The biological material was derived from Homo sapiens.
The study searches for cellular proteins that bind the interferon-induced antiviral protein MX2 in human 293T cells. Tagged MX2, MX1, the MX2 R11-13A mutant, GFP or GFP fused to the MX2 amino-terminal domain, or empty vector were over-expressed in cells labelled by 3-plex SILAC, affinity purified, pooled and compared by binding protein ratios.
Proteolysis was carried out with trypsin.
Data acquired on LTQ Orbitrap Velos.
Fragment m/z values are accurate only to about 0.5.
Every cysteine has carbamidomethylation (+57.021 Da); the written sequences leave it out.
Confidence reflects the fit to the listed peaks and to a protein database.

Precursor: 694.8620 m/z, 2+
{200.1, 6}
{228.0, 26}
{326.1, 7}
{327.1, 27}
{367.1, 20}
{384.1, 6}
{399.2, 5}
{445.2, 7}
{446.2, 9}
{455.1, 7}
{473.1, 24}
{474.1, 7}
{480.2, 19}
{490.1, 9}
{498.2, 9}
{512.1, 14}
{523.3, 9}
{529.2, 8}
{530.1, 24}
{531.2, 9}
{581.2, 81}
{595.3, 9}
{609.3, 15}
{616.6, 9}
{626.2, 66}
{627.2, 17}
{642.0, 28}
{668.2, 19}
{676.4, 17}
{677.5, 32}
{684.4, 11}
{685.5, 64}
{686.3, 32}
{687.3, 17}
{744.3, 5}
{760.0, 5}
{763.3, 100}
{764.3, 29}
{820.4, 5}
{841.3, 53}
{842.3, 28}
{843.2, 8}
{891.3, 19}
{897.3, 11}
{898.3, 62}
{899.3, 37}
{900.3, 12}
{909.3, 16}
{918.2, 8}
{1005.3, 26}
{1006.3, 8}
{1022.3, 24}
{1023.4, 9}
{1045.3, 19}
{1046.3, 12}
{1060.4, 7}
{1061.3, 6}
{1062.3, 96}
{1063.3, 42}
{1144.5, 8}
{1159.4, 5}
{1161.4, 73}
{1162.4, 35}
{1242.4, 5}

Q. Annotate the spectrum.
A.
498.2: y4+
626.2: y5+ +Q
1161.4: y10+
581.2: y10++
228.0: b2+ +RA
676.4: b6+
763.3: b7+ +S
891.3: b8+ +Q
446.2: b8++
1242.4: b11+ +YTS
480.2: y4-H2O+
609.3: y5-NH3+
1144.5: y10-NH3+
200.1: a2+
685.5: p-H2O++
627.2: y5+ isotope
764.3: b7+ isotope
1162.4: y10+ isotope

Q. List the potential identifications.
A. RAATLYSQYTSK
Match confidence: 90%
Also possible: -

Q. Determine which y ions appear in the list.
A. y4, y5 and y10.

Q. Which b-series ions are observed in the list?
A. b2, b6, b7, b8 and b11.

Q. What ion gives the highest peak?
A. The ion at m/z 763.3 is b7+, corresponding to the first 7 residues (RAATLYS), charge 1+.